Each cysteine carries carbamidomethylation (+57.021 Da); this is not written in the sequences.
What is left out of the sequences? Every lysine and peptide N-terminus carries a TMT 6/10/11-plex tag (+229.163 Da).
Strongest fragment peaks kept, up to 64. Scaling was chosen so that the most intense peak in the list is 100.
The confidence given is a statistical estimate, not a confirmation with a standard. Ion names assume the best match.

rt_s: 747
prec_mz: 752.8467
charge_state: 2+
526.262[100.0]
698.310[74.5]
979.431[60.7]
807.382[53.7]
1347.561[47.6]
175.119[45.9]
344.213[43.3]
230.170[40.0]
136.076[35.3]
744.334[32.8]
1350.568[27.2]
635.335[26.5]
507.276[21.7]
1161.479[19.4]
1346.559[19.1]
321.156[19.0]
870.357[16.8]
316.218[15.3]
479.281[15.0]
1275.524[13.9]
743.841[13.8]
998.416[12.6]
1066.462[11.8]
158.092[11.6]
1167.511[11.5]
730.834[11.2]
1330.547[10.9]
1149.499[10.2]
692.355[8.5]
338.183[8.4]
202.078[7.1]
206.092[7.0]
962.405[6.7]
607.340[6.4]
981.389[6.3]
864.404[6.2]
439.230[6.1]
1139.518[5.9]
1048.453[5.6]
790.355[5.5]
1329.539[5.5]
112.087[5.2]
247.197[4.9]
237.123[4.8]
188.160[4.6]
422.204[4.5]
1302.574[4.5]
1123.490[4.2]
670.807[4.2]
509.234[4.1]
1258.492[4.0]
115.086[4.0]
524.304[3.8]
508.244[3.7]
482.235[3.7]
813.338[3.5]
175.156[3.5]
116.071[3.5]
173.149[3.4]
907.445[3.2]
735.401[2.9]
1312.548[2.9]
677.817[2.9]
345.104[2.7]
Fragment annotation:
y4 526.262
y6 698.310
b7 979.431
b5 807.382
y1 175.119
b1 344.213
intact tag 230.170
imm(Y) 136.076
parent-NH3^2 744.334
b3 635.335
b2 507.276
y10 1161.479
y2-NH3 321.156
y8 870.357
a1 316.218
a2 479.281
parent-H2O^2 743.841
y9 998.416
b8 1066.462
y1-NH3 158.092
b9 1167.511
b9-H2O 1149.499
b4 692.355
y2 338.183
b7-NH3 962.405
a3 607.340
y9-NH3 981.389
b6 864.404
y3 439.230
a9 1139.518
b8-H2O 1048.453
b5-NH3 790.355
imm(R-NH3) 112.087
y3-NH3 422.204
y4-NH3 509.234
y7 813.338
int. GDGD 345.104
Possible sequences:
#1 NYQGDGDSTYR: very high, 99%
Modifications: only the fixed ones
Calculated monoisotopic mass: 1503.6793 Da
Error: -0.3 ppm
Backbone bonds with an ion: 10 of 10
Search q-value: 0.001
Precursor neutral mass: 1503.679 Da
Order not fixed by the main ion series: none

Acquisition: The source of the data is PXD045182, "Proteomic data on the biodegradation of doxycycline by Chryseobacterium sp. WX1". Taxonomy: Chryseobacterium sp. P567. Recorded for this sample: strain: WX1; material: cells; time: 24 h; medium: doxycycline degradation medium. Proteins were cut into peptides with trypsin. The spectra come from Orbitrap Exploris 480, and fragmentation was by HCD.